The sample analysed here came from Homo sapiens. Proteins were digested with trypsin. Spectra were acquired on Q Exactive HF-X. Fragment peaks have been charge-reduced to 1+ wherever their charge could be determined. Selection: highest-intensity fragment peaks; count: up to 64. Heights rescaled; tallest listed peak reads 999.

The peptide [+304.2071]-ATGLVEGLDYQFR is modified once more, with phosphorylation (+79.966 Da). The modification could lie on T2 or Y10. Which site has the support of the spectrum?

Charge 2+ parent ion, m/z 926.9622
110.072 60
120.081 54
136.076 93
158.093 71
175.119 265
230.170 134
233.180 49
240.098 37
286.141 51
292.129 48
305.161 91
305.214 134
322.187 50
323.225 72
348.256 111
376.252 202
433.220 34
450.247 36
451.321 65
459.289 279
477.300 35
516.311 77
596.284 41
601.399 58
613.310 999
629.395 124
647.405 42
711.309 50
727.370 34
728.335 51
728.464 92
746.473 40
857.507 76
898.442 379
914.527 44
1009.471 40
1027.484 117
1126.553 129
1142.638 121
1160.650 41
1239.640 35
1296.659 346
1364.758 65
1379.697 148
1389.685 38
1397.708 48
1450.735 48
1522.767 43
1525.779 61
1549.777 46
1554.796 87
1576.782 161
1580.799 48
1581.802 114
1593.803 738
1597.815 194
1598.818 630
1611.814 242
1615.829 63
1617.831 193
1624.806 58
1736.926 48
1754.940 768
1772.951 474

T2 carries the modification: [+304.2071]-AT[+79.9663]GLVEGLDYQFR. y4 at 613.310, y7 at 898.442 and y11 at 1296.659: consistent with T2, not with Y10.

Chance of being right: 99%
Fragment ions: y1 (175.119); y2 (322.187); y3 (450.247); y4 (613.310); y5 (728.335); y7 (898.442); y8 (1027.484); y9 (1126.553); y10 (1239.640); y11 (1296.659); b1 (376.252); b4 (727.370); y1-17 (158.093); y2-17 (305.161); y3-17 (433.220); y5-17 (711.309); y8-18 (1009.471); y12-98 (1379.697); b2-98 (459.289); b3-98 (516.311); b4-98 (629.395); b5-98 (728.464); b6-98 (857.507); b7-98 (914.527); b9-98 (1142.638); a1 (348.256); internal VEG (286.141); internal YQ (292.129); F immonium (120.081); Y immonium (136.076); tag ion (305.214)